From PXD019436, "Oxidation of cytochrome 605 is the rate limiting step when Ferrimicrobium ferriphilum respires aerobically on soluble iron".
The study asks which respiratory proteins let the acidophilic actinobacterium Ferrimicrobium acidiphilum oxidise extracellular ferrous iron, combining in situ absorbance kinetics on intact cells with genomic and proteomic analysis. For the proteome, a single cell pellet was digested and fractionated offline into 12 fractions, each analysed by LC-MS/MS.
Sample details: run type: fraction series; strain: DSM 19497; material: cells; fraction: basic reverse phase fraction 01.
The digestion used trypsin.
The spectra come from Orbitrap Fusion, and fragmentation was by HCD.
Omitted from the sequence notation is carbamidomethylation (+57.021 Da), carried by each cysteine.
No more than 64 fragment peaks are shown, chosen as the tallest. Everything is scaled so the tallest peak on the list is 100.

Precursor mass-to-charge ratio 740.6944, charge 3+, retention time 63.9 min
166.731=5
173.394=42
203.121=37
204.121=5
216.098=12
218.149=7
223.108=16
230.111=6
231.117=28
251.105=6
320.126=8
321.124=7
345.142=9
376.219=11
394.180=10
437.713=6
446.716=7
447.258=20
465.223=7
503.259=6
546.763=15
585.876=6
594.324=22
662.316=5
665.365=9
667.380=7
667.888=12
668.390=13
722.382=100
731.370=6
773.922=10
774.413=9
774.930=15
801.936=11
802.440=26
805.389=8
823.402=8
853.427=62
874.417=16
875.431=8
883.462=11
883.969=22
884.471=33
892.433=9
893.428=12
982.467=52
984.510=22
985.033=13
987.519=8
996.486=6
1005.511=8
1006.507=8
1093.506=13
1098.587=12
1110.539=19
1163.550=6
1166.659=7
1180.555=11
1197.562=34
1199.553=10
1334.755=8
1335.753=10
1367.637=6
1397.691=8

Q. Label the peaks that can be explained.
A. 218.149 = y2 +AK; 376.219 = y4 +SA; 447.258 = y5 +A; 594.324 = y6 +F; 665.365 = y7 +A; 722.382 = y8 +G; 853.427 = y9 +M; 982.467 = y10 +E; 1197.562 = y12 +SQ; 1397.691 = y14 +SL; 231.117 = b2 +MV; 394.180 = b3 +Y; 465.223 = b4 +A; 823.402 = b8; 1110.539 = b11 +SLS; 1367.637 = b13 +QE; 1093.506 = y11-NH3; 546.763 = y11-H2O(2+); 805.389 = b8-H2O; 892.433 = b9-H2O; 1005.511 = b10-H2O; 203.121 = a2; 216.098 = internal SQ; 345.142 = internal SQE; 1006.507 = b10-H2O 13C

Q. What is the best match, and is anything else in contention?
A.
- MVYASGLTSLSQEMGAFASAAK	firm, 99%

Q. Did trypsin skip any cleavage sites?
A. No, none.

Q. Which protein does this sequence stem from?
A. Bacterial extracellular solute-binding protein (FEAC_09250, A0A0D8FVB3), residues 452 to 473.

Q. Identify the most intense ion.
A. At m/z 722.382 the ion is y8, which denotes the last 8 residues (GAFASAAK), charge 1+.